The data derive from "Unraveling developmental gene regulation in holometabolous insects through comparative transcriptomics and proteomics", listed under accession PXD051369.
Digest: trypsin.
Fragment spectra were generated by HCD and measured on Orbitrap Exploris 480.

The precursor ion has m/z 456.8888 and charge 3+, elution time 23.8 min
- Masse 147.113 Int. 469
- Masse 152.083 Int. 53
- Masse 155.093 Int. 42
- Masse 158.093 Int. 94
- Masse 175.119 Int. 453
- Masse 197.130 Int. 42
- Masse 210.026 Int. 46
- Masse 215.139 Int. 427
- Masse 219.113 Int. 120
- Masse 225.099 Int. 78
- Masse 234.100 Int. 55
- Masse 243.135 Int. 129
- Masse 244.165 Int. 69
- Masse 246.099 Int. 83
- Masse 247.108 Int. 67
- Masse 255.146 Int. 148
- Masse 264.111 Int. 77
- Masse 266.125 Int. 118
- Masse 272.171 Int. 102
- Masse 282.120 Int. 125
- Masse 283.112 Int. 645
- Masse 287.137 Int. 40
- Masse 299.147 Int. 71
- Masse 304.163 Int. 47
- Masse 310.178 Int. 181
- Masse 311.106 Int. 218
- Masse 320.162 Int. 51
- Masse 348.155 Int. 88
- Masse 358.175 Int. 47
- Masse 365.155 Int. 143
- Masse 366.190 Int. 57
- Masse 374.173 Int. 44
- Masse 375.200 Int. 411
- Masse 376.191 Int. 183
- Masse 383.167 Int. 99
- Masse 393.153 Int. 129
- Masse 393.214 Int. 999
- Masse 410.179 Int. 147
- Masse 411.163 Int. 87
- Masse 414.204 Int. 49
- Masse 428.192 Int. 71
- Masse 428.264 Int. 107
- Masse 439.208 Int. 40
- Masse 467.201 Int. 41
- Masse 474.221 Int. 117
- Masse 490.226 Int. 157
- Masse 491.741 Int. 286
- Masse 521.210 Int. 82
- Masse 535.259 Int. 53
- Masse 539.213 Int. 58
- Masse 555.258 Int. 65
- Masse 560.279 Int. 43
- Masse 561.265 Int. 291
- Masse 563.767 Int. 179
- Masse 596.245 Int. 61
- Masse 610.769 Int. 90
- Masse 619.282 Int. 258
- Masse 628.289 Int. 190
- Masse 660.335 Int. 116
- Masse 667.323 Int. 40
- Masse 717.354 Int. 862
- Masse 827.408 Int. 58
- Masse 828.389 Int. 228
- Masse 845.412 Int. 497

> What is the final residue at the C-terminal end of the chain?
R, that is, arginine.

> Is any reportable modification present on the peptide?
Modifications to report: none.

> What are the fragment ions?
158.093 y1-17
175.119 y1
215.139 a2
225.099 internal SH
243.135 b2
264.111 internal GSH-18
266.125 internal HQ
282.120 internal GSH
287.137 y2-17
304.163 y2
358.175 y3-17
375.200 y3
410.179 internal GSHQ
411.163 internal EGSH
414.204 y8-18^2+
490.226 y4
491.741 y9^2+
535.259 y10^2+
555.258 y11-17^2+
561.265 y5
563.767 y11^2+
619.282 y12-18^2+
628.289 y12^2+
660.335 y6
717.354 y7
827.408 y8-18
828.389 y8-17
845.412 y8

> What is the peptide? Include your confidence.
{"IEGSHQGVADAER": "99%"}

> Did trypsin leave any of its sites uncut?
None present.

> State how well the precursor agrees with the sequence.
We calculate m/z 456.8883, so the error is +1.2 ppm.